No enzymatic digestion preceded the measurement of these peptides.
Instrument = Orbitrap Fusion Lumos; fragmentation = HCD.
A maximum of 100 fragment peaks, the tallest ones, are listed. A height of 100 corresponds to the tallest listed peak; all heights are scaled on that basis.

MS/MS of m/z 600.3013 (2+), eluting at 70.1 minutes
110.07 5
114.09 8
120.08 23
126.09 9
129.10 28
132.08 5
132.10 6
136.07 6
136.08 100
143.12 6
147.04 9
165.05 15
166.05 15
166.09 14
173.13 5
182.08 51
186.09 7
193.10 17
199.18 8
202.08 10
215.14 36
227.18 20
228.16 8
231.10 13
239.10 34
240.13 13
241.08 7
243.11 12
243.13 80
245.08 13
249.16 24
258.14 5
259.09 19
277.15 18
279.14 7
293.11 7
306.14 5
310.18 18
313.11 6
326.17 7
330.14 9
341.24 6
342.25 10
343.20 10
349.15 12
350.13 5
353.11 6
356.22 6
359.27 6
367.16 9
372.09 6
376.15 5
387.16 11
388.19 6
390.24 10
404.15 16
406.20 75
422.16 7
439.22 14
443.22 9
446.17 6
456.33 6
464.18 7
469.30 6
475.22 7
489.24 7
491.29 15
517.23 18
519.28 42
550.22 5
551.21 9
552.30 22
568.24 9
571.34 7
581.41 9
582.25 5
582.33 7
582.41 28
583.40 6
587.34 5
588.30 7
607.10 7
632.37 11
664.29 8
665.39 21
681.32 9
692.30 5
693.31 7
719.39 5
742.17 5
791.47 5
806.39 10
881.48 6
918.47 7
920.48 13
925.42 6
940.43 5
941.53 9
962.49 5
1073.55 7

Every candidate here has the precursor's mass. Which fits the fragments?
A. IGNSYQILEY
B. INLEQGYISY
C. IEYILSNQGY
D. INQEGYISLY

Option C.

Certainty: 99%
Ion assignments:
| m/z | ion |
|---|---|
| 182.08 | y1 |
| 239.10 | y2 |
| 367.16 | y3 |
| 568.24 | y5 |
| 681.32 | y6 |
| 243.13 | b2 |
| 406.20 | b3 |
| 519.28 | b4 |
| 632.37 | b5 |
| 349.15 | y3-H2O |
| 350.13 | y3-NH3 |
| 464.18 | y4-NH3 |
| 550.22 | y5-H2O |
| 551.21 | y5-NH3 |
| 664.29 | y6-NH3 |
| 940.43 | y8-NH3 |
| 388.19 | b3-H2O |
| 215.14 | a2 |
| 491.29 | a4 |
| 330.14 | int. SNQ |
| 387.16 | int. SNQG |
| 390.24 | int. YIL |
| 443.22 | int. LSNQ |
| 136.08 | imm(Y) |